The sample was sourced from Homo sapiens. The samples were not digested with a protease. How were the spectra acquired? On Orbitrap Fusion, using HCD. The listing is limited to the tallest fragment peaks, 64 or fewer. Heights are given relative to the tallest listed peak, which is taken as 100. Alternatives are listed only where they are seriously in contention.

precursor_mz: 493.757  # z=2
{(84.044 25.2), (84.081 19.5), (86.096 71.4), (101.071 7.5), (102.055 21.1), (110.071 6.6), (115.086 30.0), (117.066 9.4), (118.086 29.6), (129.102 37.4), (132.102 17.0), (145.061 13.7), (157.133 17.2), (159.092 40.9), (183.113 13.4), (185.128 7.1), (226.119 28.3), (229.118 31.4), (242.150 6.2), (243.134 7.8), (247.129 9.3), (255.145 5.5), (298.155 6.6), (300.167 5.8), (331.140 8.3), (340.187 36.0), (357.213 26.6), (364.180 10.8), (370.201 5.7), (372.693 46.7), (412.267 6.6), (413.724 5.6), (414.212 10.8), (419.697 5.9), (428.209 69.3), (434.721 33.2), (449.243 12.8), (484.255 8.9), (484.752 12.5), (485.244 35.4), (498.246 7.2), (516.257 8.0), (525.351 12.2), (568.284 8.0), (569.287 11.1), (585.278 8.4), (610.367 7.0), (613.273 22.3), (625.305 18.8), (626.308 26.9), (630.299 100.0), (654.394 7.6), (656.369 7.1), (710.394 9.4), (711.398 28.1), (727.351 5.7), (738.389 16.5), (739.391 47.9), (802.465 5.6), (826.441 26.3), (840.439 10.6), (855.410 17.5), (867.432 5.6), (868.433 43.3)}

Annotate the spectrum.
y1+ (132.102), y3+ (357.213), y6+ (656.369), b2+ (145.061), b3+ (331.140), b5+ (516.257), b6+ (630.299), b7+ (727.351), b7++ (364.180), b8+ (855.410), b8++ (428.209), y2-H2O+ (242.150), y2-NH3+ (243.134), y3-NH3+ (340.187), b5-H2O+ (498.246), b6-NH3+ (613.273), b8-NH3++ (419.697), a2+ (117.066), precursor-H2O++ (484.752), precursor-NH3++ (485.244), internal-PQ (226.119), internal-KGN (300.167), imm Q-NH3 (84.044), imm K-NH3 (84.081), imm L/I (86.096), imm Q (101.071), imm W (159.092)

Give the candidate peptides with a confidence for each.
SGWKGNPQL
Assignment confidence: 0.99
Further peaks fit a co-eluting peptide: RQGPEGLEV/2 at m/z 492.76, with y1+ (118.086), y2+ (247.129), b5+ (568.284), b6+ (625.305), b7+ (738.389), b8+ (867.432)